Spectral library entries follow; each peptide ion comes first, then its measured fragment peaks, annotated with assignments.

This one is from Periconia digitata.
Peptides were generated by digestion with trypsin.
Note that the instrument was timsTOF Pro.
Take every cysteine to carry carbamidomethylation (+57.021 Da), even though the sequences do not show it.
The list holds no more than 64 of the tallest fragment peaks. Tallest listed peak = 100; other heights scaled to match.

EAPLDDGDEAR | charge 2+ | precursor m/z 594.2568
286.1460 4
304.1640 1
314.1430 1
326.1620 2
328.1550 1
408.1510 1
420.6360 1
425.1840 6
435.6410 2
444.1450 4
444.6400 5
479.2030 2
480.6140 1
485.2080 3 y9-18^2
496.2130 2
501.2350 3
519.2510 4
520.1690 1
522.6710 3
528.6730 5
538.1780 2
541.0990 2
542.1000 3
547.2450 4 y5
562.6860 3
576.6810 5
579.2340 2
585.1800 3
585.7070 5
586.1860 31
602.2900 2
604.3010 5
618.2070 3
628.2290 2
648.2900 4
662.2700 17 y6
670.1470 5
691.3310 16
712.2360 1
726.1890 1
750.0540 1
762.3720 10
772.1830 1
777.2920 33 y7
840.2780 2
844.3180 1
850.1980 2
855.4160 1
870.2500 3
873.4130 3
885.2240 3
888.2770 4
890.3780 29 y8
900.3400 2
945.4450 2
952.2240 1
987.4270 88 y9
1014.2650 2
1073.3500 24
1142.3500 5
1144.4420 3
1153.3560 13
1158.3640 10
1188.3781 100
Probability: 99%